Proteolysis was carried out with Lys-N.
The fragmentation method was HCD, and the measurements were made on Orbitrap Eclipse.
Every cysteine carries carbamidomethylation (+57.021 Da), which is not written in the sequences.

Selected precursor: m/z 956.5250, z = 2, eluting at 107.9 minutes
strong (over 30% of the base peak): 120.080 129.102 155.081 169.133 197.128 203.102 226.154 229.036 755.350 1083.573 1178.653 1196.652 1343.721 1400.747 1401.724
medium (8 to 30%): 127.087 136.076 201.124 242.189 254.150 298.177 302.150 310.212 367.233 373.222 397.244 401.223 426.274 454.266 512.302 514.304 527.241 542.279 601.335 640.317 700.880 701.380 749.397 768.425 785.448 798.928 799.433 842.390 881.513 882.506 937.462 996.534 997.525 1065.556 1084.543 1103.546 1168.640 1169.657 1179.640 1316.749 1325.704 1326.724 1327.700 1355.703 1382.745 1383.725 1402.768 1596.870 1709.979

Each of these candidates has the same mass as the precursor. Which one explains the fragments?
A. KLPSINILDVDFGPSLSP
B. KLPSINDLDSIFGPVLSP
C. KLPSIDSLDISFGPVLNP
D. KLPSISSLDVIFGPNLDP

B

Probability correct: 99%
Peaks accounted for: y2 at 203.102 | y5 at 512.302 | b2 at 242.189 | b4 at 426.274 | b7 at 768.425 | b8 at 881.513 | b9 at 996.534 | b10 at 1083.573 | b10(2+) at 542.279 | b11 at 1196.652 | b12 at 1343.721 | b13 at 1400.747 | b13(2+) at 700.880 | b14(2+) at 749.397 | b15 at 1596.870 | b15(2+) at 798.928 | b16 at 1709.979 | y3-H2O at 298.177 | y4-H2O at 397.244 | y13-H2O at 1355.703 | b10-H2O at 1065.556 | b11-H2O at 1178.653 | b11-NH3 at 1179.640 | b12-H2O at 1325.704 | b13-H2O at 1382.745 | b13-NH3 at 1383.725 | internal-GP-CO at 127.087 | internal-GP at 155.081 | internal-PV-CO at 169.133 | internal-PV at 197.128 | internal-SI at 201.124 | internal-GPV at 254.150 | internal-FGP at 302.150 | internal-PVL at 310.212 | internal-GPVL at 367.233 | F immonium at 120.080 | b13(2+)+i at 701.380 | b15(2+)+i at 799.433